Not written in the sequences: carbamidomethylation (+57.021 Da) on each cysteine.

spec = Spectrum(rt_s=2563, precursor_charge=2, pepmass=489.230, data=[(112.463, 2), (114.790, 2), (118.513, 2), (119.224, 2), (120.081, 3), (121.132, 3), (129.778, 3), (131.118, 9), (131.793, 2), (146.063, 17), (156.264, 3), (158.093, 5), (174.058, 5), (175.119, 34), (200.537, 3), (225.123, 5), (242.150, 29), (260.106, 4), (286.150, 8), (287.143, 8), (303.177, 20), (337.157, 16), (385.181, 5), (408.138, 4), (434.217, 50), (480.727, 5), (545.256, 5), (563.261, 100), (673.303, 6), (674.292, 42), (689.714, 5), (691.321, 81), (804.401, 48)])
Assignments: 563.261 = y4; 691.321 = y5; 434.217 = y3; 804.401 = y6; 674.292 = y5-17; 175.119 = y1; 242.150 = LQ internal; 303.177 = y2; 146.063 = a1; 337.157 = y5-18^2; 286.150 = y2-17; 287.143 = b2; 673.303 = y5-18; 545.256 = y4-18; 158.093 = y1-17; 174.058 = b1; 260.106 = MQ internal
Candidate sequences:
  [Acetyl]-MLQEMQR, 99%
Modifications: acetylation on the N-terminus | Monoisotopic mass: 976.4470 Da | Matched intensity: 89% | Backbone bonds with an ion: 6 of 6 | Measured neutral mass: 976.445 Da | Residues the ladder does not order: none

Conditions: Organism of origin: Homo sapiens. Protease for the digest: trypsin. Fragmentation mode: HCD.